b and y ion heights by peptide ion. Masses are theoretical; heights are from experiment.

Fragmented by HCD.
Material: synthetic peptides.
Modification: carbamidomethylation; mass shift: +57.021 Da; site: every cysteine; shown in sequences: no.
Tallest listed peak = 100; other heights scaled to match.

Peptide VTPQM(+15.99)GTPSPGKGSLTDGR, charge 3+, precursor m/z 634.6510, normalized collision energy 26
-----
> 175.119 = 1 <y1>
> 201.123 = 22 <b2>
> 232.140 = 12 <y2>
> 353.180 = 1 <y7²⁺>
> 417.227 = 1 <y8²⁺>
> 448.215 = 1 <y4>
> 494.265 = 7 <y10²⁺>
> 561.299 = 1 <y5>
> 586.307 = 10 <y12²⁺>
> 636.831 = 1 <y13²⁺>
> 665.341 = 10 <y14²⁺>
> 705.353 = 7 <y7>
> 731.339 = 1 <b7>
> 738.859 = 15 <y15²⁺>
> 802.888 = 6 <y16²⁺>
> 851.415 = 100 <y17²⁺>
> 901.939 = 2 <y18²⁺>
-----

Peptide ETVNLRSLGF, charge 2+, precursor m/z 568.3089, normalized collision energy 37
-----
> 166.086 = 86 <y1>
> 223.108 = 28 <y2>
> 231.098 = 13 <b2>
> 336.192 = 2 <y3>
> 579.325 = 30 <y5>
> 692.409 = 37 <y6>
> 713.394 = 3 <b6>
> 800.426 = 7 <b7>
> 806.452 = 100 <y7>
> 905.520 = 52 <y8>
> 913.510 = 5 <b8>
> 970.532 = 8 <b9>
> 1006.568 = 6 <y9>
-----

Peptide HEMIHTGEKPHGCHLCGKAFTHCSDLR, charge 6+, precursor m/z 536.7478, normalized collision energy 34
-----
> 175.119 = 15 <y1>
> 267.109 = 18 <b2>
> 288.203 = 100 <y2>
> 324.650 = 16 <b5²⁺>
> 325.650 = 6 <y5²⁺>
> 375.174 = 6 <b6²⁺>
> 394.179 = 11 <y6²⁺>
> 398.149 = 17 <b3>
> 403.230 = 4 <y3>
> 433.208 = 2 <b11³⁺>
> 444.703 = 7 <y7²⁺>
> 468.206 = 6 <b8²⁺>
> 484.555 = 2 <y12³⁺>
> 490.262 = 23 <y4>
> 505.559 = 4 <b13³⁺>
> 511.233 = 31 <b4>
> 518.237 = 7 <y8²⁺>
> 522.250 = 5 <y13³⁺>
> 532.253 = 10 <b9²⁺>
> 551.245 = 13 <b14³⁺>
> 553.756 = 10 <y9²⁺>
> 567.936 = 3 <y14³⁺>
> 588.940 = 3 <b15³⁺>
> 621.280 = 5 <y15³⁺>
> 640.287 = 10 <y16³⁺>
> 646.314 = 10 <y11²⁺>
> 648.292 = 7 <b5>
> 649.309 = 5 <b11²⁺>
> 650.293 = 48 <y5>
> 661.291 = 3 <b17³⁺>
> 685.973 = 8 <y17³⁺>
> 718.324 = 9 <y18³⁺>
> 726.330 = 15 <y12²⁺>
> 749.340 = 3 <b6>
> 787.352 = 11 <y6>
> 888.399 = 7 <y7>
> 1035.468 = 5 <y8>
> 1106.505 = 3 <y9>
-----

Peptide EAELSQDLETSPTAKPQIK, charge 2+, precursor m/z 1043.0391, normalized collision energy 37
-----
> 147.113 = 9 <y1>
> 201.087 = 32 <b2>
> 260.197 = 14 <y2>
> 330.130 = 45 <b3>
> 388.255 = 7 <y3>
> 485.308 = 100 <y4>
> 613.403 = 14 <y5>
> 684.440 = 8 <y6>
> 882.541 = 23 <y8>
> 969.573 = 10 <y9>
> 1070.620 = 17 <y10>
> 1199.663 = 7 <y11>
-----

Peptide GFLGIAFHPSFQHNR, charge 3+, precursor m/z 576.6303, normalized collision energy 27
-----
> 205.097 = 18 <b2>
> 289.162 = 1 <y2>
> 318.181 = 5 <b3>
> 375.203 = 5 <b4>
> 426.221 = 1 <y3>
> 443.220 = 4 <y7²⁺>
> 488.287 = 1 <b5>
> 511.749 = 8 <y8²⁺>
> 554.279 = 1 <y4>
> 585.284 = 8 <y9²⁺>
> 620.802 = 29 <y10²⁺>
> 677.344 = 15 <y11²⁺>
> 701.348 = 1 <y5>
> 705.855 = 100 <y12²⁺>
> 762.397 = 52 <y13²⁺>
> 788.380 = 2 <y6>
> 885.433 = 31 <y7>
> 1022.492 = 4 <y8>
> 1169.560 = 1 <y9>
-----

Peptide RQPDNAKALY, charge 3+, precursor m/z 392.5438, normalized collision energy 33
-----
> 182.081 = 78 <y1>
> 285.167 = 100 <b2>
> 295.165 = 7 <y2>
> 397.706 = 5 <y7²⁺>
> 441.233 = 32 <b8²⁺>
> 494.297 = 9 <y4>
> 497.247 = 43 <b4>
> 497.775 = 9 <b9²⁺>
> 565.334 = 4 <y5>
> 611.290 = 27 <b5>
> 682.327 = 41 <b6>
> 810.422 = 10 <b7>
-----

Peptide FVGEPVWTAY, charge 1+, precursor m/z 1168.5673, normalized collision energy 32
-----
> 182.081 = 12 <y1>
> 247.144 = 96 <b2>
> 253.118 = 27 <y2>
> 304.166 = 70 <b3>
> 354.166 = 17 <y3>
> 433.208 = 100 <b4>
> 530.261 = 93 <b5>
> 540.245 = 55 <y4>
> 629.329 = 83 <b6>
> 736.366 = 73 <y6>
> 815.409 = 33 <b7>
> 916.456 = 26 <b8>
> 987.493 = 6 <b9>
-----

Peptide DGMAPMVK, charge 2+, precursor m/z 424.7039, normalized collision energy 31
-----
> 147.113 = 37 <y1>
> 173.056 = 18 <b2>
> 237.641 = 2 <y4²⁺>
> 246.181 = 31 <y2>
> 304.096 = 19 <b3>
> 338.680 = 2 <y6²⁺>
> 377.222 = 10 <y3>
> 474.274 = 100 <y4>
> 545.312 = 95 <y5>
> 676.352 = 16 <y6>
> 733.374 = 8 <y7>
-----

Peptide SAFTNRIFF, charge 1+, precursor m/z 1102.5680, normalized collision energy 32
-----
> 306.145 = 20 <b3>
> 313.155 = 10 <y2>
> 407.193 = 19 <b4>
> 582.340 = 17 <y4>
> 677.337 = 100 <b6>
> 696.383 = 13 <y5>
> 790.421 = 31 <b7>
> 937.489 = 56 <b8>
-----